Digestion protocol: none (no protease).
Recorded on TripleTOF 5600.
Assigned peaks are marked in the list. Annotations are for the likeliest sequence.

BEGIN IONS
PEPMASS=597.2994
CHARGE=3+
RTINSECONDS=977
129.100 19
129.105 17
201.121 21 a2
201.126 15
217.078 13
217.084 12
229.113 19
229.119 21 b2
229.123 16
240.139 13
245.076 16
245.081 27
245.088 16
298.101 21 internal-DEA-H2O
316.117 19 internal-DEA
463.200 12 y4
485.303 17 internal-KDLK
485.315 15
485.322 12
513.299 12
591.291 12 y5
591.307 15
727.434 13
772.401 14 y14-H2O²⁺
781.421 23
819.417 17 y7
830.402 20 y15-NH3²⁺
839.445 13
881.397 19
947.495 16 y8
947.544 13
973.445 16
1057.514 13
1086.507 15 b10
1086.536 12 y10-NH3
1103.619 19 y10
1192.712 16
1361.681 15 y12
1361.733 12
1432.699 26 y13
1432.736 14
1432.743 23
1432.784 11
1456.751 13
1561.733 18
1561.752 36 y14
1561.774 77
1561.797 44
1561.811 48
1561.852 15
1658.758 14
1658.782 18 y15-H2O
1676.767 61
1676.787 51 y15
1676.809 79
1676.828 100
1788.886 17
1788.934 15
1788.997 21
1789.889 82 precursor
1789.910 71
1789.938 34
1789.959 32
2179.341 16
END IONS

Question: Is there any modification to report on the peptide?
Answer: No, none to report.

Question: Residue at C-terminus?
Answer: D, aspartate.

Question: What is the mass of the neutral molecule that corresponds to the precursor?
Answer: It is 1788.876 Da, since (m/z − 1.00728) × 3 gives that value.

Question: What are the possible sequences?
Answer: IDEAEEGVKDLKIESD, 99%

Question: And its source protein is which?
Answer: Eukaryotic translation initiation factor 2 subunit 2 (EIF2S2, P20042), residues 91 to 106.